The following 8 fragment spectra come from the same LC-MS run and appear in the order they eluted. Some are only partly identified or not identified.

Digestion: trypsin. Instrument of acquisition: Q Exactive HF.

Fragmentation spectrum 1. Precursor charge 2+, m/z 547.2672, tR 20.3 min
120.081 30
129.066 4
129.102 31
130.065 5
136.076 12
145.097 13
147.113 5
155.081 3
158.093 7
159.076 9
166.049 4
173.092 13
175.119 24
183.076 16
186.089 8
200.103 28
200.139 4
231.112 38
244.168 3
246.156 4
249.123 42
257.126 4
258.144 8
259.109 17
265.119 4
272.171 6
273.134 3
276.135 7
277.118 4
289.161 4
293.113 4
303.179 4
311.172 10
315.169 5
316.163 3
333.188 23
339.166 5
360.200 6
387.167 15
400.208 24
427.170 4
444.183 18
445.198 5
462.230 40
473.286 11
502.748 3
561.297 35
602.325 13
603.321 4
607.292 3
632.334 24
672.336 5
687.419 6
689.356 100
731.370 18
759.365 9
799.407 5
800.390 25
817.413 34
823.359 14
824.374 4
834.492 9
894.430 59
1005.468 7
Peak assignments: none made
Shortlist: unassigned
Neutral mass: 1092.520 Da

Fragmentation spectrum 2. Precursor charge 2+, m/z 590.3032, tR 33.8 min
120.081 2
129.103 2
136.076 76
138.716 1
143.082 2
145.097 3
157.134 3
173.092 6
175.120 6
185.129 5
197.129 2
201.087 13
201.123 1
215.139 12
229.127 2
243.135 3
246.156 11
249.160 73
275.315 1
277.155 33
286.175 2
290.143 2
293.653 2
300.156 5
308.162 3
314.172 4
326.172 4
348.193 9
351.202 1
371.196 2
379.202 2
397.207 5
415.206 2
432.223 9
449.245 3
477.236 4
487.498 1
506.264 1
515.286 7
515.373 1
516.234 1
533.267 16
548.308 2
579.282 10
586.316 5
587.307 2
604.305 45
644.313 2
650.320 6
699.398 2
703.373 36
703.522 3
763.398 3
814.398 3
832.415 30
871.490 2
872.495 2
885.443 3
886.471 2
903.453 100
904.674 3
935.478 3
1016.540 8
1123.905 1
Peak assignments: none made
Shortlist: none found
Neutral mass: 1178.592 Da

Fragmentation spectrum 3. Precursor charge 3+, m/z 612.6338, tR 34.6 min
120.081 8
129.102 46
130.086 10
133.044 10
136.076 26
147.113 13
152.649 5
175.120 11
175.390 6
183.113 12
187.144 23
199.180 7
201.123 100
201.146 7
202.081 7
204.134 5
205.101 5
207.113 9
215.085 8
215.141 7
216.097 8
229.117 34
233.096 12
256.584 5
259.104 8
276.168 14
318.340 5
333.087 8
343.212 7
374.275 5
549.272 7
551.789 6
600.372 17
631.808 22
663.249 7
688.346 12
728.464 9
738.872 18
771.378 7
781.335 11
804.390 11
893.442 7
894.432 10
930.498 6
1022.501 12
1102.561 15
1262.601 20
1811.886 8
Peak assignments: none made
Shortlist: unidentified
Neutral mass: 1834.880 Da

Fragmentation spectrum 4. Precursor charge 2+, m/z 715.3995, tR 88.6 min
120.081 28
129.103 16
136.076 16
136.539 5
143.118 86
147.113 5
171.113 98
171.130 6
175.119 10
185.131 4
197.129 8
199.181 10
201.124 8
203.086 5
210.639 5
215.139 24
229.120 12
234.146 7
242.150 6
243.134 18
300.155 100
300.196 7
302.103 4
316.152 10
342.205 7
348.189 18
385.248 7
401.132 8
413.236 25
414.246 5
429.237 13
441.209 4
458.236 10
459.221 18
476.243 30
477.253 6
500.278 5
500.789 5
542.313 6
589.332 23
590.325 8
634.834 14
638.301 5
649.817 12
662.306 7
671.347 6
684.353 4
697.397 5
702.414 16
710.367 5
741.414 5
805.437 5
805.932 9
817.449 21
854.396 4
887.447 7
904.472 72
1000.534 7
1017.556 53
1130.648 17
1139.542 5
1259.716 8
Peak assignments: none made
Shortlist: no reliable match
Neutral mass: 1428.784 Da

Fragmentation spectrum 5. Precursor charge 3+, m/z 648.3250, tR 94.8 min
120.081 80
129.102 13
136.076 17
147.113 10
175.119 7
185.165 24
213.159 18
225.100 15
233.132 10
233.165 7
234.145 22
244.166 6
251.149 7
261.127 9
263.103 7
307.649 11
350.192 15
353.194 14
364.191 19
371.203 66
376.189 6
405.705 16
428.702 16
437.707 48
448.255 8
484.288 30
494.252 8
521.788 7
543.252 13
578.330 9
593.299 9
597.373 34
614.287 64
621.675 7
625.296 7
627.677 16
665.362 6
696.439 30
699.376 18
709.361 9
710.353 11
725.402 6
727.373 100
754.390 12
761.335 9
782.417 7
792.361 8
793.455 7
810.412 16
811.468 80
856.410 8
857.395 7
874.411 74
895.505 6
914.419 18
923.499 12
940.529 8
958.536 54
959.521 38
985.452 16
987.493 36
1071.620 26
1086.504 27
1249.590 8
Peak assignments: 147.113 (y1 +K) | 234.145 (y2 +S) | 593.299 (y5 +LMN(+0.98)) | 543.252 (b4) | 614.287 (b5 +A) | 307.649 (b5²⁺) | 727.373 (b6 +L) | 364.191 (b6²⁺) | 874.411 (b7 +M(+15.99)) | 437.707 (b7²⁺) | 987.493 (b8 +L) | 494.252 (b8²⁺) | 1249.590 (b10 +FD) | 625.296 (b10²⁺) | 129.102 (y1-H2O) | 709.361 (b6-H2O) | 710.353 (b6-NH3) | 810.412 (b7-CH4SO) | 428.702 (b7-H2O²⁺) | 923.499 (b8-CH4SO) | 699.376 (a6) | 185.165 (internal VL-CO) | 213.159 (internal VL) | 233.132 (internal LM(+15.99)-CO) | 261.127 (internal LM(+15.99)) | 263.103 (internal FD) | 376.189 (internal LFD) | 120.081 (immonium F)
Shortlist:
#1 QREEALM(+15.99)LFDVLMN(+0.98)SK as its M+2 isotope: 85%
Calculated monoisotopic mass: 1939.9383 Da | Neutral mass: 1941.953 Da (M+2 peak)

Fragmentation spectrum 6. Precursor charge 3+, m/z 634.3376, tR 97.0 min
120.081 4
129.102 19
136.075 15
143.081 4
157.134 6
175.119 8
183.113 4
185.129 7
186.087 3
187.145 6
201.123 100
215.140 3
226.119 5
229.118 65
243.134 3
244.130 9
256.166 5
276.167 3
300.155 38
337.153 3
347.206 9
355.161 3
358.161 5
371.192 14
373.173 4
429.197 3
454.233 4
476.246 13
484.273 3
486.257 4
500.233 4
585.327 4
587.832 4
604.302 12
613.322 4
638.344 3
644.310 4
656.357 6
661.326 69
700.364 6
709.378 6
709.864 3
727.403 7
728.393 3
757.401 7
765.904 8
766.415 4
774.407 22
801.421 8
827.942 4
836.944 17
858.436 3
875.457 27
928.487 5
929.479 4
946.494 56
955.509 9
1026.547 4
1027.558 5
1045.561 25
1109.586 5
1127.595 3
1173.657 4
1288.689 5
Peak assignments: 175.119 (y1 +R) | 946.494 (y9) | 1045.561 (y10 +V) | 1173.657 (y11 +K) | 1288.689 (y12 +D) | 765.904 (y14²⁺ +LE) | 801.421 (y15²⁺ +A) | 836.944 (y16²⁺ +A) | 229.118 (b2 +DL) | 300.155 (b3 +A) | 371.192 (b4 +A) | 484.273 (b5 +L) | 613.322 (b6 +E) | 955.509 (b9 +DKV) | 928.487 (y9-H2O) | 1027.558 (y10-H2O) | 700.364 (y13-H2O²⁺) | 757.401 (y14-NH3²⁺) | 827.942 (y16-H2O²⁺) | 201.123 (a2) | 585.327 (a6) | 143.081 (internal AA) | 157.134 (internal LA-CO) | 185.129 (internal LA) | 187.145 (internal TL-CO) | 215.140 (internal TL) | 243.134 (internal LE) | 244.130 (internal DK) | 256.166 (internal LAA) | 355.161 (internal EDK-H2O) | 358.161 (internal LED) | 373.173 (internal EDK) | 429.197 (internal ALED) | 486.257 (internal LEDK)
Shortlist:
#1 DLAALEDKVSTLGAE(+14.02)AQR: 90%
Calculated monoisotopic mass: 1899.9902 Da | Precursor error: +0.4 ppm | Neutral mass: 1899.991 Da

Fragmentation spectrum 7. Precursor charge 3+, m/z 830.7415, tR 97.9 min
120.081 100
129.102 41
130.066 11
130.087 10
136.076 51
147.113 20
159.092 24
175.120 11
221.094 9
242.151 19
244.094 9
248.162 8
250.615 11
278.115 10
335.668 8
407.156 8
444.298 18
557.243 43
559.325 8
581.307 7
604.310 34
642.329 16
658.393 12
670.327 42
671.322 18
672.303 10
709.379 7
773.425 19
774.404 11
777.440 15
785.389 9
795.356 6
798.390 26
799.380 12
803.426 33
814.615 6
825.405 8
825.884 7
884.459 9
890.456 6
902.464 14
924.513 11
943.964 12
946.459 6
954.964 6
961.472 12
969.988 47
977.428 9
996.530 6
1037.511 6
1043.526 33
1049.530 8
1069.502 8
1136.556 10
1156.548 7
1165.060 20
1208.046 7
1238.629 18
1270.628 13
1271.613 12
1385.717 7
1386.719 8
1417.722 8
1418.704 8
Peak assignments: 147.113 (y1 +K) | 604.310 (y5) | 977.428 (y8 +ED(+14.02)D) | 777.440 (b6) | 924.513 (b7 +F) | 1238.629 (b10 +AQD) | 1385.717 (b11 +F) | 943.964 (b15²⁺) | 129.102 (y1-H2O) | 130.087 (y1-NH3) | 954.964 (y16-NH3²⁺) | 120.081 (immonium F) | 159.092 (immonium W) | 1386.719 (b11+i)
Shortlist:
#1 FRNFLVFAQDFKED(+14.02)DPSSWK: 15%
#2 FRNFLVFAQDFKEDD(+14.02)PSSWK: 15%
#3 FRNFLVFAQDFKE(+14.02)DDPSSWK: 10%
Positional isomers that this scan does not fully resolve.
Neutral mass: 2489.203 Da

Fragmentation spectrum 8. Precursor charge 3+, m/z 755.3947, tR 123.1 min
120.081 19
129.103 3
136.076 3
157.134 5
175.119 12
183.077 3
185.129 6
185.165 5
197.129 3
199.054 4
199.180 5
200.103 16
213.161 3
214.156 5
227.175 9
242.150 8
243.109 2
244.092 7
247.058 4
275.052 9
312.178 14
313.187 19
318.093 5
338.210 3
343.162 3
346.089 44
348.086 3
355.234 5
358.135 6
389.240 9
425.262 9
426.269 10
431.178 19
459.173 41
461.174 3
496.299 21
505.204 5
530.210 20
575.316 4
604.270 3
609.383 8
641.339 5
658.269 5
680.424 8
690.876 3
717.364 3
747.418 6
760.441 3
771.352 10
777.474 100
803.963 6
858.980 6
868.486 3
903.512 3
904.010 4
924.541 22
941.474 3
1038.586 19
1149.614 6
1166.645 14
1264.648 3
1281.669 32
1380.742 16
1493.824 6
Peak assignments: 175.119 (y1 +R) | 312.178 (y2 +H) | 425.262 (y3 +I) | 496.299 (y4 +A) | 609.383 (y5 +I) | 680.424 (y6 +A) | 777.474 (y7 +P) | 389.240 (y7²⁺) | 924.541 (y8 +F) | 1038.586 (y9 +N) | 1166.645 (y10 +Q) | 1281.669 (y11 +D) | 641.339 (y11²⁺) | 1380.742 (y12 +V) | 690.876 (y12²⁺) | 1493.824 (y13 +L) | 747.418 (y13²⁺) | 803.963 (y14²⁺ +L) | 903.512 (y16²⁺ +AQ) | 275.052 (b2 +C(+39.99)M) | 346.089 (b3 +A) | 459.173 (b4 +L) | 530.210 (b5 +A) | 658.269 (b6 +Q) | 771.352 (b7 +L) | 760.441 (y7-NH3) | 1149.614 (y10-NH3) | 575.316 (y10-NH3²⁺) | 1264.648 (y11-NH3) | 858.980 (y15-H2O²⁺) | 247.058 (a2) | 318.093 (a3) | 431.178 (a4) | 157.134 (internal AL-CO) | 185.129 (internal AL) | 185.165 (internal LV-CO) | 199.180 (internal LL-CO) | 200.103 (internal AQ) | 213.161 (internal LV) | 214.156 (internal QL-CO) | 227.175 (internal LL) | 242.150 (internal QL) | 243.109 (internal QN) | 244.092 (internal DQ) | 313.187 (internal LAQ) | 343.162 (internal VDQ) | 355.234 (internal QLL) | 358.135 (internal DQN) | 426.269 (internal LAQL) | 505.204 (internal DQNF) | 120.081 (immonium F) | 904.010 (y16²⁺+i)
Shortlist:
#1 C(+39.99)MALAQLLVDQNFPAIAIHR: 75%
Neutral mass: 2263.162 Da